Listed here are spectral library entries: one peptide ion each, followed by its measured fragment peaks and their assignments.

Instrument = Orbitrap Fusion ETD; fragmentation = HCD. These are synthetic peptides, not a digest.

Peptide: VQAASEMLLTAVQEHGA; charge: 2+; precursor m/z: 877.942
(110.071, 43) = immonium H
(117.102, 12)
(120.080, 47)
(129.102, 13)
(136.075, 42)
(147.112, 16)
(147.393, 14)
(147.406, 26)
(147.418, 28)
(147.431, 14)
(169.097, 13)
(178.216, 51)
(183.112, 12)
(183.148, 17)
(200.139, 34) = a2
(201.123, 28)
(211.107, 19) = b2-NH3
(226.117, 13)
(227.102, 16)
(228.134, 100) = b2
(254.148, 12)
(258.143, 12)
(271.140, 14) = int. QAA
(284.133, 39) = y3
(299.170, 72) = b3
(341.217, 15)
(447.221, 15)
(541.240, 41) = y5
(640.305, 46) = y6
(711.335, 40) = y7
(812.382, 70) = y8
(813.408, 13)
(859.453, 34)
(925.467, 73) = y9
(926.453, 14) = b9-NH3
(1038.555, 34) = y10
(1168.557, 12)
(1169.596, 35) = y11
(1385.683, 31) = y13
(1527.744, 34) = y15
Match probability: 99%

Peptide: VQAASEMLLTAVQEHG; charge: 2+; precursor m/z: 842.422
(110.071, 35) = immonium H
(117.102, 13)
(120.081, 44)
(129.102, 15)
(136.076, 41)
(147.113, 29)
(147.386, 13)
(147.402, 21)
(147.414, 25)
(147.426, 13)
(159.091, 26)
(178.207, 21)
(178.224, 14)
(201.123, 13)
(211.108, 32) = b2-NH3
(211.144, 13)
(213.098, 27) = y2
(228.134, 100) = b2
(244.093, 13)
(253.093, 11)
(272.172, 14)
(299.171, 79) = b3
(342.142, 14) = y3
(366.175, 14)
(452.182, 11) = y4-H2O
(470.197, 35) = y4
(569.271, 36) = y5
(640.302, 48) = y6
(741.354, 64) = y7
(854.437, 66) = y8
(967.528, 48) = y9
(1037.485, 27)
(1038.505, 14)
(1098.567, 51) = y10
(1227.603, 14) = y11
(1263.624, 16)
(1264.649, 12)
(1314.628, 40) = y12
(1385.669, 26) = y13
(1456.702, 57) = y14
Match probability: 99%